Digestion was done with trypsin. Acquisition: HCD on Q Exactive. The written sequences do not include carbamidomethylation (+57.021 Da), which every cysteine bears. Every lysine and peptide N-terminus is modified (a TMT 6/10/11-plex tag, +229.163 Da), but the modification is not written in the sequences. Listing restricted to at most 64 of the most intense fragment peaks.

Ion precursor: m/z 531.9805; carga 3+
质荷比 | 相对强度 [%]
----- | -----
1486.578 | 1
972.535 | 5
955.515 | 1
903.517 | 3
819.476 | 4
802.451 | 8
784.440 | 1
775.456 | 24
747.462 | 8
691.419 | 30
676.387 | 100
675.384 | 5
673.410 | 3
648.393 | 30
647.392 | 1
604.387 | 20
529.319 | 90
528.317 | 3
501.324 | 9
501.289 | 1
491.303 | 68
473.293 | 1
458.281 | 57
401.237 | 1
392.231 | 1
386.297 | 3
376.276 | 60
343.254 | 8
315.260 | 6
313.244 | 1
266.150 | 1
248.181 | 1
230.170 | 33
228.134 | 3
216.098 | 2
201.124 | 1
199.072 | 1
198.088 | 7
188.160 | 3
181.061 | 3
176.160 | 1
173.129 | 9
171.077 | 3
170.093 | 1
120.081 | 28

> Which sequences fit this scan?
IDAFVQSLDK
Probability: 0.99

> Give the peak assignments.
{"120.081": "immonium F", "173.129": "internal-SL-CO", "198.088": "internal-QS-H2O", "201.124": "internal-SL", "216.098": "internal-QS", "228.134": "internal-VQ", "230.170": "whole tag", "315.260": "a1", "343.254": "b1", "376.276": "y1", "401.237": "y5-H2O^2+", "458.281": "b2", "473.293": "y2-H2O", "491.303": "y2", "501.324": "a3", "529.319": "b3", "604.387": "y3", "648.393": "a4", "673.410": "y4-H2O", "676.387": "b4", "691.419": "y4", "747.462": "a5", "775.456": "b5", "802.451": "y5-NH3", "819.476": "y5", "903.517": "b6", "972.535": "b7-H2O"}

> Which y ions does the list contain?
y1, y2, y3, y4 and y5.